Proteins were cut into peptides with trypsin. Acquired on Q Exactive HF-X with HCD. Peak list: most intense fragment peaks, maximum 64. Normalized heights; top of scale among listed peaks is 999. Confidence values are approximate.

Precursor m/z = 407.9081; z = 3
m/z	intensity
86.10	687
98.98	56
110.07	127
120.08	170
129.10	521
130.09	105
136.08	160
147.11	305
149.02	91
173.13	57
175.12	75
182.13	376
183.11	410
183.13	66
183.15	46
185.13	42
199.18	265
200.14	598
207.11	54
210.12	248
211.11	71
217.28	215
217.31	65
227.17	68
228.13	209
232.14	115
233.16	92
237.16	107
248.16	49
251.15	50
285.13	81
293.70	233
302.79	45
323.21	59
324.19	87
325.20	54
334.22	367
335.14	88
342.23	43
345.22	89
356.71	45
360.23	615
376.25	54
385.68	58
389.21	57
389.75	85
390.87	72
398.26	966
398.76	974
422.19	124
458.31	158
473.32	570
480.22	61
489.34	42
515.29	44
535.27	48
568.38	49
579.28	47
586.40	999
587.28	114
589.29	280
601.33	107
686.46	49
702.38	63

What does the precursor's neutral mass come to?
Evaluating 3 × (m/z − 1.00728) gives 1220.702 Da.

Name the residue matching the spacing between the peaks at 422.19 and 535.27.
The residue mass of leucine or isoleucine (L/I) is 113.08, which matches the gap of 113.08.

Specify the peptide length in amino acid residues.
Residues: 10.

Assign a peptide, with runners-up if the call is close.
FHHLTPLKTK
Estimated confidence: 0.99

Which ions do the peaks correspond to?
y1 = 147.11, y2 = 248.16, y3 = 376.25, y4 = 489.34, b2 = 285.13, b3 = 422.19, b4 = 535.27, y1-H2O = 129.10, y1-NH3 = 130.09, y5-H2O = 568.38, imm L/I = 86.10, imm H = 110.07, imm F = 120.08

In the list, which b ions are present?
b2, b3 and b4.